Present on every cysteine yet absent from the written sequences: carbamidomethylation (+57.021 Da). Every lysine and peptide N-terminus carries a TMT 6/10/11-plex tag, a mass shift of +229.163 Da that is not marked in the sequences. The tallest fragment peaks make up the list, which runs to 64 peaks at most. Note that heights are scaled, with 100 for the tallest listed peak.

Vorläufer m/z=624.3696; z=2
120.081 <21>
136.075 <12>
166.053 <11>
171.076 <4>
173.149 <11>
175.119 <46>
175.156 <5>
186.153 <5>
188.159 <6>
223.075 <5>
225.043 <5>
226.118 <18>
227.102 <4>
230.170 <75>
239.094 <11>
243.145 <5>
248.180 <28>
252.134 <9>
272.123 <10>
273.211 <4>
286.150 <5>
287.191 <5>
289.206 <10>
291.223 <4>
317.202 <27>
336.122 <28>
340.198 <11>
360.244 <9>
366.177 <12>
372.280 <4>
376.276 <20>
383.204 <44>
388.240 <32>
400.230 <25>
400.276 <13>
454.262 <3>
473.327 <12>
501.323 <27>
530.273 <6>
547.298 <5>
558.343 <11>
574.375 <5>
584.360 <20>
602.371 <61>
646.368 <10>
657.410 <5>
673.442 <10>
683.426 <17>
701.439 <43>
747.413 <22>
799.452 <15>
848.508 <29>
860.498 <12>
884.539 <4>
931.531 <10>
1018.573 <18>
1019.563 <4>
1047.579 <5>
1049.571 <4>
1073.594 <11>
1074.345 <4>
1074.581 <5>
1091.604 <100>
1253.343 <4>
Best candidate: SAITVFPQR, 0.99
Mods: only the fixed ones
Calculated monoisotopic mass: 1246.7237 Da
Precursor mass error: +0.8 ppm
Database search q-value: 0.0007
Fragment matches:
- 230.170: tag ion
- 602.371: b4
- 175.119: y1
- 383.204: y3-NH3
- 701.439: b5
- 388.240: b2
- 848.508: b6
- 317.202: b1
- 501.323: b3
- 400.230: y3
- 747.413: y6
- 120.081: imm F
- 584.360: b4-H2O
- 226.118: internal PQ
- 683.426: b5-H2O
- 860.498: y7
- 473.327: a3
- 673.442: a5
- 289.206: a1
- 646.368: y5
- 931.531: y8
- 360.244: a2
- 530.273: y4-NH3
- 286.150: y2-NH3
- 547.298: y4
- 574.375: a4

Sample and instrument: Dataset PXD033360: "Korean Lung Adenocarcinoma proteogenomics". The biological material was derived from Homo sapiens. Experimental condition: material: lung tissue; clinical group: never-smoker lung adenocarcinoma without EGFR or ALK alteration; extract: tryptic peptides, high-pH reversed-phase fraction, global proteome; fraction: 12. Cleavage enzyme: trypsin. Peptides were fragmented with HCD and the spectra were recorded on Q Exactive.